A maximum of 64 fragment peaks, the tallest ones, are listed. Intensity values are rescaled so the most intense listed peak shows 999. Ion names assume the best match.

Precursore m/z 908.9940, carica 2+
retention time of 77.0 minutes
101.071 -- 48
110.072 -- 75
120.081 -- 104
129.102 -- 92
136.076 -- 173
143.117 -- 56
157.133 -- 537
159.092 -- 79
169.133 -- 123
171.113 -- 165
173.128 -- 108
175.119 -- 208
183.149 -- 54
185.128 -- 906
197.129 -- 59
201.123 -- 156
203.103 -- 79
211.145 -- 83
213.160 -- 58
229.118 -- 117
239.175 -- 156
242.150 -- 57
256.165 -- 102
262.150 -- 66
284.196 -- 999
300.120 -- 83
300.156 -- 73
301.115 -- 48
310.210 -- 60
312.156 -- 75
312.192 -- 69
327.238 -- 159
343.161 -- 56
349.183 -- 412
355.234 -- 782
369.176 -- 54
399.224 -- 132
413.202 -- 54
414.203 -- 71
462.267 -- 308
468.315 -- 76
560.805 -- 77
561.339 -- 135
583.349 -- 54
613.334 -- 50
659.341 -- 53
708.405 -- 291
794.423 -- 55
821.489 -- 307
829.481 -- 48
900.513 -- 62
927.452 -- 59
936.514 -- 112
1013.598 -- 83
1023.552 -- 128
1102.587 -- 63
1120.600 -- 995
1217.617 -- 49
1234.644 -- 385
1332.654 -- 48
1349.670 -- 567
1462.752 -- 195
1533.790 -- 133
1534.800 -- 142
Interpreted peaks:
| m/z | ion |
|---|---|
| 175.119 | y1 |
| 262.150 | y2 |
| 349.183 | y3 |
| 462.267 | y4 |
| 561.339 | y5 |
| 708.405 | y6 |
| 821.489 | y7 |
| 936.514 | y8 |
| 1023.552 | y9 |
| 1120.600 | y10 |
| 560.805 | y10²⁺ |
| 1234.644 | y11 |
| 1349.670 | y12 |
| 1462.752 | y13 |
| 1533.790 | y14 |
| 185.128 | b2 |
| 284.196 | b3 |
| 355.234 | b4 |
| 468.315 | b5 |
| 583.349 | b6 |
| 1102.587 | y10-H2O |
| 1217.617 | y11-NH3 |
| 1332.654 | y12-NH3 |
| 157.133 | a2 |
| 327.238 | a4 |
| 143.117 | int(VA-CO) |
| 171.113 | int(VA) |
| 173.128 | int(IS-CO) |
| 201.123 | int(IS) |
| 213.160 | int(IV) |
| 229.118 | int(ID) |
| 300.120 | int(PSD) |
| 300.156 | int(AID) |
| 343.161 | int(IDN) |
| 399.224 | int(VAID) |
| 413.202 | int(PSDI) |
| 659.341 | int(PSDIFV) |
| 120.081 | immonium F |
| 1534.800 | y14+i |
Possible peptides:
#1 AIVAIDNPSDIFVISSR, 99%
Modified residues: none | Molecular formula: C81H133N21O26 | Precursor error: +0.2 ppm | Share of listed intensity explained: 83% | Bond coverage: 15 of 16 | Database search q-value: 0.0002 | Measured neutral mass: 1815.973 Da | Order not shown by the fragments: A1-I2

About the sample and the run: The sample was taken from Drosophila melanogaster. Cleavage enzyme: trypsin. Acquisition details: instrument Q Exactive, fragmentation HCD.